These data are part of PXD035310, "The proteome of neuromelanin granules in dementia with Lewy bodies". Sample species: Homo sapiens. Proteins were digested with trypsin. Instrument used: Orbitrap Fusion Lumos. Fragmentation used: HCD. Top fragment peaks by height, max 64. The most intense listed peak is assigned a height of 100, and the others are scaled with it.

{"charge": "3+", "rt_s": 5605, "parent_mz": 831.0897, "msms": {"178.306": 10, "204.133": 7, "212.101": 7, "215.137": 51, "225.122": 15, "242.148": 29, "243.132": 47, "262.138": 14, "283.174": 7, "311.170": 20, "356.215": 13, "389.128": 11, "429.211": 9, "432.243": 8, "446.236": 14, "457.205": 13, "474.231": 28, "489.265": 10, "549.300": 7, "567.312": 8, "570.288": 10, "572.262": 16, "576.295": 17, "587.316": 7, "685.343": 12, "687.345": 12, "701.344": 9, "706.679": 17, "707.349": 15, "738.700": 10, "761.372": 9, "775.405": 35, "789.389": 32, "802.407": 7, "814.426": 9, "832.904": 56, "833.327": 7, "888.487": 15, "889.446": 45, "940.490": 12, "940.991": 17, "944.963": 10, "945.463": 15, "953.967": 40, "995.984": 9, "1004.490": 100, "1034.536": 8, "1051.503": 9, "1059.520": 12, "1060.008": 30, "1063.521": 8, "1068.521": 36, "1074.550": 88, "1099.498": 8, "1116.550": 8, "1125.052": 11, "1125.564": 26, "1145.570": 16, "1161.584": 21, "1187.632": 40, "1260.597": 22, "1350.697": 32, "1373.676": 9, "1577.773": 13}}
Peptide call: ELLQTELSGFLDAQK[Carbamidomethyl]DVDAVDK 0.55; else ELLQTELSGFLDAQKDVD[Carbamidomethyl]AVDK 0.10; else ELLQTELSGFLDAQKD[Carbamidomethyl]VDAVDK 0.05
Precursor neutral mass: 2490.247 Da
Fragment ions under the best match:
215.14	a2
225.12	b2-H2O
242.15	int(LQ)
243.13	b2
262.14	y2
356.22	b3
432.24	y4
567.31	b5-H2O
687.35	y12 2+
789.39	y14 2+
832.90	y15 2+
889.45	y16 2+
944.96	y17-H2O 2+
945.46	y17-H2O 2+ M+1
953.97	y17 2+
995.98	y18-NH3 2+
1004.49	y18 2+
1059.52	y19-H2O 2+
1060.01	y19-NH3 2+
1068.52	y19 2+
1116.55	y20-NH3 2+
1125.05	y20 2+
1145.57	y10
1260.60	y11
1373.68	y12
1577.77	y14